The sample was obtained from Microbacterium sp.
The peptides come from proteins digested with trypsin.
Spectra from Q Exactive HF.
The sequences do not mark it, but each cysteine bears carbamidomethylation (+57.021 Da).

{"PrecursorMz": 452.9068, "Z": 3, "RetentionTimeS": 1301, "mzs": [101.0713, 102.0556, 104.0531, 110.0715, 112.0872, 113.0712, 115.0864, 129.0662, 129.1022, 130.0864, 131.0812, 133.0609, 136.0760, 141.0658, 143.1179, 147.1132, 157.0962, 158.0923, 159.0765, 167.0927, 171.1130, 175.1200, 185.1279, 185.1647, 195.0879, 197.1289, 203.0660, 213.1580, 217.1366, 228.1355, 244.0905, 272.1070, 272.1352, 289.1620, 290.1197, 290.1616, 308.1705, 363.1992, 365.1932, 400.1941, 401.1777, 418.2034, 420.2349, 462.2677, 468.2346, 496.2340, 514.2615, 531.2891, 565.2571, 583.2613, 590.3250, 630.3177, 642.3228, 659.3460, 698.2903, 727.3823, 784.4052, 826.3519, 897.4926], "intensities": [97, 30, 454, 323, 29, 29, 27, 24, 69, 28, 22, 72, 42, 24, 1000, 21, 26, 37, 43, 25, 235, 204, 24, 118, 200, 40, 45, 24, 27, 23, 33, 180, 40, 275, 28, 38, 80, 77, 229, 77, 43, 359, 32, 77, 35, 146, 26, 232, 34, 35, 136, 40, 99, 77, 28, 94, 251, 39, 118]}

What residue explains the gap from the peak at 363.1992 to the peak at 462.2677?
Spacing 99.0685 -> valine (V), residue mass 99.0684.

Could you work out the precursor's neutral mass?
1355.699 Da, the result of (m/z minus 1.00728) times 3.

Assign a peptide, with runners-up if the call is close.
AVGTMLGHQVTSR
Posterior probability: 99%

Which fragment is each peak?
175.12 (y1), 363.20 (y3), 462.27 (y4), 590.33 (y5), 727.38 (y6), 784.41 (y7), 897.49 (y8), 171.11 (b2), 228.14 (b3), 158.09 (y1-NH3), 143.12 (a2), 129.10 (internal-VG-CO), 131.08 (internal-GT-CO), 141.07 (internal-GT-H2O), 157.10 (internal-VG), 159.08 (internal-GT), 272.11 (internal-GTM-H2O), 290.12 (internal-GTM), 101.07 (Q immonium), 104.05 (M immonium), 110.07 (H immonium), 112.09 (R-NH3 immonium)
Likely interfering peptide: HGLGMSDQIENR, 3+, precursor 452.88. Ions: 195.09 (b2), 289.16 (y2), 308.17 (b3), 365.19 (b4), 418.20 (y3), 496.23 (b5), 531.29 (y4), 659.35 (y5), 698.29 (b7), 826.35 (b8)